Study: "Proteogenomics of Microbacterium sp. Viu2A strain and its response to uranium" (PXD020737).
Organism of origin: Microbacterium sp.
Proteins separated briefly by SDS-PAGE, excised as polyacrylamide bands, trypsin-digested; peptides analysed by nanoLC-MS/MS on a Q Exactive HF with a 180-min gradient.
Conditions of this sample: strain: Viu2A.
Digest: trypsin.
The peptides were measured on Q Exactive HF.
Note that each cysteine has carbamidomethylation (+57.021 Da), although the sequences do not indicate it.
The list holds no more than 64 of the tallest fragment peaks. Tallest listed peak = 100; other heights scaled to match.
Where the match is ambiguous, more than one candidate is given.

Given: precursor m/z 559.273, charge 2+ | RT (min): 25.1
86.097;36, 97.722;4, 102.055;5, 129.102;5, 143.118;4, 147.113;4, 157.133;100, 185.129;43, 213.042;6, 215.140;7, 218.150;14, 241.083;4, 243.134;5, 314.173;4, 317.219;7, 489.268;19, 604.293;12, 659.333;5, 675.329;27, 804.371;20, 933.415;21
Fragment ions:
m/z 86.10: imm. L/I
m/z 102.06: imm. E
m/z 129.10: y1-H2O
m/z 147.11: y1
m/z 157.13: a2
m/z 185.13: b2
m/z 215.14: internal LE-CO
m/z 218.15: y2
m/z 243.13: internal LE
m/z 314.17: b3
m/z 317.22: y3
m/z 489.27: y5
m/z 604.29: y6
m/z 675.33: y7
m/z 804.37: y8
m/z 933.42: y9
Top hit: ALEEADGDVAK
ID confidence: very high
Formula: C46H76N12O20
Cleavages seen: 8 of 10
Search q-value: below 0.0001